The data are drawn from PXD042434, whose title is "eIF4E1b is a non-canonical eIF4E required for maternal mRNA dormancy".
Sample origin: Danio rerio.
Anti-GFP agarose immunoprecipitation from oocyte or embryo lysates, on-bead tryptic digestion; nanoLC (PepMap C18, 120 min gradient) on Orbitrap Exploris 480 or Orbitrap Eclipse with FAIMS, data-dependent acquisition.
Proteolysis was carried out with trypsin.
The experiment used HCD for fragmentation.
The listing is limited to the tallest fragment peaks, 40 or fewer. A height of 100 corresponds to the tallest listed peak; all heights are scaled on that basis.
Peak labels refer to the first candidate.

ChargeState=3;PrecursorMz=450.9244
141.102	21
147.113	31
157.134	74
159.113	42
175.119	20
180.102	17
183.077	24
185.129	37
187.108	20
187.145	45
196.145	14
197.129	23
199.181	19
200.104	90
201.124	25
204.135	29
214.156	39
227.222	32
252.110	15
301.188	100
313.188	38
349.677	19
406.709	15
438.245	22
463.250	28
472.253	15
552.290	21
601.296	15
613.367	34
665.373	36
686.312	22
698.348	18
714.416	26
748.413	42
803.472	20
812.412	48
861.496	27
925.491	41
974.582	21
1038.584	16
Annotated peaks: 147.113 y1, 157.134 a2, 185.129 b2, 187.108 y2-NH3, 200.104 internal AQ, 204.135 y2, 252.110 internal NH, 301.188 y3, 313.188 b3, 406.709 y7^2, 438.245 y4, 463.250 y8^2, 552.290 y5, 665.373 y6, 748.413 y7-CH4SO, 812.412 y7, 861.496 y8-CH4SO, 925.491 y8, 974.582 y9-CH4SO, 1038.584 y9
Candidate: IAQIIM[Oxidation]LNHPGK
How sure: very strong
Modifications: oxidation on M6
Molecular formula: C60H103N17O16S
Precursor mass error: +1.8 ppm
Backbone bonds with an ion: 10 of 11
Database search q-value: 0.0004
Protein: Elongation factor 1-alpha (eef1a1l3, Q7ZWA1)
Organism: Danio rerio
Neutral mass: 1349.751 Da